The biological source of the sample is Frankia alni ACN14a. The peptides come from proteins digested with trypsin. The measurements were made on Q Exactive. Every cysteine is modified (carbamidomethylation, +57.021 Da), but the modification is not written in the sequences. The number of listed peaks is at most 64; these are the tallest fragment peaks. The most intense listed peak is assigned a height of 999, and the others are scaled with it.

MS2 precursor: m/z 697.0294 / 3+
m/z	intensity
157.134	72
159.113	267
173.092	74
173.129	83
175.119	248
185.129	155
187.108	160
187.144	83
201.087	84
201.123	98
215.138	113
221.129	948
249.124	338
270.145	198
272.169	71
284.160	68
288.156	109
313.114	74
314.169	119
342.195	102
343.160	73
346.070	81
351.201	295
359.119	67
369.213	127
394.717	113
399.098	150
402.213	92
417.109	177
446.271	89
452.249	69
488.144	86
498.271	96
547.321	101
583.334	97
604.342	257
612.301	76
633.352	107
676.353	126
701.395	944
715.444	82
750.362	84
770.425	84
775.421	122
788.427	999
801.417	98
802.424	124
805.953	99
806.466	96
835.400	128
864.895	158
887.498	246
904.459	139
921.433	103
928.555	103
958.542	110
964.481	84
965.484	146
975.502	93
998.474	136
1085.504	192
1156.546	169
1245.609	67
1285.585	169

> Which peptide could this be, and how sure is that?
SVTVTLTAADGDAVSPGTTVAR (prob. 99%)

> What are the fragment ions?
y1 175.119
y4 446.271
y5 547.321
y6 604.342
y7 701.395
y7++ 351.201
y8 788.427
y8++ 394.717
y9 887.498
y10 958.542
y13 1245.609
y17++ 801.417
b2 187.108
b3 288.156
y7-H2O++ 342.195
b3-H2O 270.145
b4-H2O 369.213
a2 159.113
int. TA 173.092
int. VT-CO 173.129
int. TL-CO 187.144
int. VT 201.123
int. TL 215.138
int. VSP 284.160
int. GDAV 343.160
int. ADGD 359.119

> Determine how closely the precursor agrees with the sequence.
With a calculated m/z of 697.0306, the error comes to -1.7 ppm.

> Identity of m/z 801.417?
The peak at m/z 801.417 belongs to y17++, i.e. the last 17 residues (LTAADGDAVSPGTTVAR), charge 2+.